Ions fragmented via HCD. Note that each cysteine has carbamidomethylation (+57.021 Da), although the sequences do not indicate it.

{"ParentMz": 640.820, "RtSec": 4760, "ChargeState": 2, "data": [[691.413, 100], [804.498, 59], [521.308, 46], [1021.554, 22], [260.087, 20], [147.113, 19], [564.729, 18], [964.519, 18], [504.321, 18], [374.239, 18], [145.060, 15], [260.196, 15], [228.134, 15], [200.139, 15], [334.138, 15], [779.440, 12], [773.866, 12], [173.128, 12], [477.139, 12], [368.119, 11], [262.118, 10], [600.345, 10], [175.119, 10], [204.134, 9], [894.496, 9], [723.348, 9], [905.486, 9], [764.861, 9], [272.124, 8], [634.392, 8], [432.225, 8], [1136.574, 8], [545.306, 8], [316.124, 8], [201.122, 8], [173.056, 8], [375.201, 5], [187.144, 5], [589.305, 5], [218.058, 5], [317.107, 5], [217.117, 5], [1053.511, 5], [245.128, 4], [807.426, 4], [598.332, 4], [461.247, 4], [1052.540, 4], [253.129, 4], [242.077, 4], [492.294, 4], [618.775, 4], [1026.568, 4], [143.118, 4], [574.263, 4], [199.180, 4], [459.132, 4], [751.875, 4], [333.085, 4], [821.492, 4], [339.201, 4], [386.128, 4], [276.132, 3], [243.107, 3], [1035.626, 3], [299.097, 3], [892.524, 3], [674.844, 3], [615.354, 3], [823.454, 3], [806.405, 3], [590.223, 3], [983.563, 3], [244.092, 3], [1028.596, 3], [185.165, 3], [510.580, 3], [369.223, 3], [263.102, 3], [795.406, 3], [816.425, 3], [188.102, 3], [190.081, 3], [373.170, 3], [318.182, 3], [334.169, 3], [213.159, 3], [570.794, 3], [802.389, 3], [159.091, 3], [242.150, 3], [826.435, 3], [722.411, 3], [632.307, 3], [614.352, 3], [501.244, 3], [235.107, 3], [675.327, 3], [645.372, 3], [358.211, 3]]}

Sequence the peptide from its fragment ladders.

The precursor, m/z 640.820 with charge state 2+, has neutral mass 1279.625 Da.

Series: y; read from: C-terminus; start: water plus a proton (19.018):
y1 147.113: +128.095 = K
y2 260.196: +113.083 = L/I
y3 374.239: +114.043 = N
y4 521.308: +147.069 = F
y5 634.392: +113.084 = L/I
y6 691.413: +57.021 = G
y7 804.498: +113.085 = L/I
y8 964.519: +160.021 = C(+57.02)
y9 1021.554: +57.035 = G
y10 1136.574: +115.020 = D
Remaining mass between the last y ion and MH+: 144.06 = a gap (could be G + S, in either order)

The b-ion series, read from the N-terminus, with a start of 1.007 (one proton):
b2 145.060: +144.053 = a gap (could be G + S, in either order)
b3 260.087: +115.027 = D
b4 317.107: +57.020 = G
b5 477.139: +160.032 = C(+57.02)
b6 590.223: +113.084 = L/I

What the steps support is (144.053 Da)DGCLGLFNLK; they leave the rest open. Read L as L or I.

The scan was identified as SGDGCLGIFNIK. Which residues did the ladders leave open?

144.053 Da is SG, whose residues add up to 144.053.
Calculated mass 1279.623 Da; observed 1279.625 Da.

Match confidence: almost certain
Assigned peaks:
- 145.060: b2
- 147.113: y1
- 173.056: internal GD
- 200.139: internal NI-CO
- 218.058: internal GC
- 228.134: internal NI
- 242.077: b3-H2O
- 260.087: b3
- 260.196: y2
- 262.118: internal FN
- 299.097: b4-H2O
- 317.107: b4
- 318.182: internal GIF
- 333.085: internal DGC
- 374.239: y3
- 375.201: internal IFN
- 432.225: internal GIFN
- 459.132: b5-H2O
- 477.139: b5
- 521.308: y4
- 590.223: b6
- 632.307: p-NH3(2+)
- 634.392: y5
- 691.413: y6
- 804.498: y7
- 964.519: y8
- 1021.554: y9
- 1136.574: y10